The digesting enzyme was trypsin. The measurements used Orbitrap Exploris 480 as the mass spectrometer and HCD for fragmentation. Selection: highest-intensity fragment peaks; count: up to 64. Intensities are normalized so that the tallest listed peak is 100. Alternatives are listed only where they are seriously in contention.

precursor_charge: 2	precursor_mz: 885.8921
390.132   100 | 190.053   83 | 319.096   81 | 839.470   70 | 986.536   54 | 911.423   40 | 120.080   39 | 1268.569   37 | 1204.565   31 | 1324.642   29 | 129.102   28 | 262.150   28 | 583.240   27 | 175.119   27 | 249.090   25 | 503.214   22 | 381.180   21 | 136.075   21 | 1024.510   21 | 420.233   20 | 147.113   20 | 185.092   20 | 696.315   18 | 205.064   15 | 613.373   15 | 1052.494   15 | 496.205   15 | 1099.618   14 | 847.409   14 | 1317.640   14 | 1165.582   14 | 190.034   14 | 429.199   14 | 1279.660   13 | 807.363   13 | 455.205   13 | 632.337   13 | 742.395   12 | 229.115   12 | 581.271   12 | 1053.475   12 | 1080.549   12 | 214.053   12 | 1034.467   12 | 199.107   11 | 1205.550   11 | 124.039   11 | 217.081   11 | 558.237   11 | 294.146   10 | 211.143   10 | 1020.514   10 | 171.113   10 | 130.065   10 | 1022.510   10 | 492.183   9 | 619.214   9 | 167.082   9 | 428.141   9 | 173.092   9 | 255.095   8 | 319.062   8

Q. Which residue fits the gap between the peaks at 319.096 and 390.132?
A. With a residue mass of 71.037, alanine (A) matches the gap of 71.036.

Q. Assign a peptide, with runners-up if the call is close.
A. [Acetyl]-M[Oxidation]EAIDELSQLSDSM[Oxidation]K (confidence 0.99)

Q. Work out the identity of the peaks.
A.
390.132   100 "b3" | 190.053   83 "b1" | 319.096   81 "b2" | 839.470   70 "?" | 986.536   54 "?" | 911.423   40 "y8" | 120.080   39 "?" | 1268.569   37 "y11" | 1204.565   31 "y11-CH4SO" | 1324.642   29 "?" | 129.102   28 "y1-H2O" | 262.150   28 "?" | 583.240   27 "y5" | 175.119   27 "?" | 249.090   25 "?" | 503.214   22 "b4" | 381.180   21 "y3" | 136.075   21 "?" | 1024.510   21 "y9" | 420.233   20 "?" | 147.113   20 "y1" | 185.092   20 "?" | 696.315   18 "y6" | 205.064   15 "?" | 613.373   15 "?" | 1052.494   15 "?" | 496.205   15 "y4" | 1099.618   14 "?" | 847.409   14 "y8-CH4SO" | 1317.640   14 "?" | 1165.582   14 "?" | 190.034   14 "?" | 429.199   14 "int EAID" | 1279.660   13 "?" | 807.363   13 "y7-NH3" | 455.205   13 "?" | 632.337   13 "?" | 742.395   12 "?" | 229.115   12 "?" | 581.271   12 "?" | 1053.475   12 "?" | 1080.549   12 "?" | 214.053   12 "?" | 1034.467   12 "?" | 199.107   11 "?" | 1205.550   11 "?" | 124.039   11 "?" | 217.081   11 "?" | 558.237   11 "?" | 294.146   10 "y2" | 211.143   10 "?" | 1020.514   10 "?" | 171.113   10 "?" | 130.065   10 "?" | 1022.510   10 "?" | 492.183   9 "?" | 619.214   9 "?" | 167.082   9 "?" | 428.141   9 "?" | 173.092   9 "?" | 255.095   8 "b2-CH4SO" | 319.062   8 "?"

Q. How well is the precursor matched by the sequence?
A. The m/z calculates to 885.8922, so the error is -0.2 ppm.

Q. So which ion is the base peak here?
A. At m/z 390.132 the ion is b3, which denotes the first 3 residues (MEA), charge 1+.